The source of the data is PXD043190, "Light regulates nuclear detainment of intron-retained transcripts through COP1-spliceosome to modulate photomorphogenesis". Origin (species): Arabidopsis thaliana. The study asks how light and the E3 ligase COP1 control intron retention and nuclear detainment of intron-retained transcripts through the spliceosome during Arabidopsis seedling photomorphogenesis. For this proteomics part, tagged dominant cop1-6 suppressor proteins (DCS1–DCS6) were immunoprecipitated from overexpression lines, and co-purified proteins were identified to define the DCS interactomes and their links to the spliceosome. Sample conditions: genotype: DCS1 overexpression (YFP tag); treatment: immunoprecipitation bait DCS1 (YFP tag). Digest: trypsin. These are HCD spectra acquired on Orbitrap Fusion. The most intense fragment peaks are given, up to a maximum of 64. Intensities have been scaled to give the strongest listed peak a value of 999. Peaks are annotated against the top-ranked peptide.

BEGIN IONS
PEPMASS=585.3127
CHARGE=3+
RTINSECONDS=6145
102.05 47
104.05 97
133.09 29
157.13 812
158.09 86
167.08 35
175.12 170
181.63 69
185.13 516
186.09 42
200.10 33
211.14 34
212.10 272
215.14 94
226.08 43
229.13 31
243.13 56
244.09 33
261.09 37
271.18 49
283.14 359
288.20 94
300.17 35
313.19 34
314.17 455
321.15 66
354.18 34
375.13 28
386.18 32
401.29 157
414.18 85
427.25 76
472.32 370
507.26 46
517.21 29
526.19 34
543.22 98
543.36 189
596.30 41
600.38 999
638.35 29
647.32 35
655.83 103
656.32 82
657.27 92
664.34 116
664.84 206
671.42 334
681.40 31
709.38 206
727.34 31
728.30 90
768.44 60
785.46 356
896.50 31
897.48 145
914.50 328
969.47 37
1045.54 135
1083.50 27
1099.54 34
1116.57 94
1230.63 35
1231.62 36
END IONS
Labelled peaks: E immonium at 102.05 | M immonium at 104.05 | a2 at 157.13 | y1-NH3 at 158.09 | y1 at 175.12 | b2 at 185.13 | internal NA at 186.09 | internal AGA at 200.10 | internal LP at 211.14 | internal PN at 212.10 | internal IE-CO at 215.14 | internal EN-H2O at 226.08 | internal IE at 243.13 | internal EN at 244.09 | internal ME at 261.09 | y2-NH3 at 271.18 | internal PNA at 283.14 | y2 at 288.20 | internal GAAL at 313.19 | b3 at 314.17 | internal MEN at 375.13 | y3 at 401.29 | internal PNAM at 414.18 | b4 at 427.25 | y4 at 472.32 | internal PNAME at 543.22 | y5 at 543.36 | y6 at 600.38 | b6 at 638.35 | y13-NH3 2+ at 655.83 | internal PNAMEN at 657.27 | y13 2+ at 664.34 | y7 at 671.42 | b7 at 709.38 | y8-NH3 at 768.44 | y8 at 785.46 | y9-H2O at 896.50 | y9-NH3 at 897.48 | y9 at 914.50 | b9 at 969.47 | y10 at 1045.54 | b10 at 1083.50 | y12 at 1230.63
Match: AIELPNAMENAGAALIR
Probability: 99%
Calculated monoisotopic mass: 1752.9193 Da | Intensity explained: 87% | Backbone bonds with an ion: 15 of 16 | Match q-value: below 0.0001 | Residues the ladder does not order: A1-I2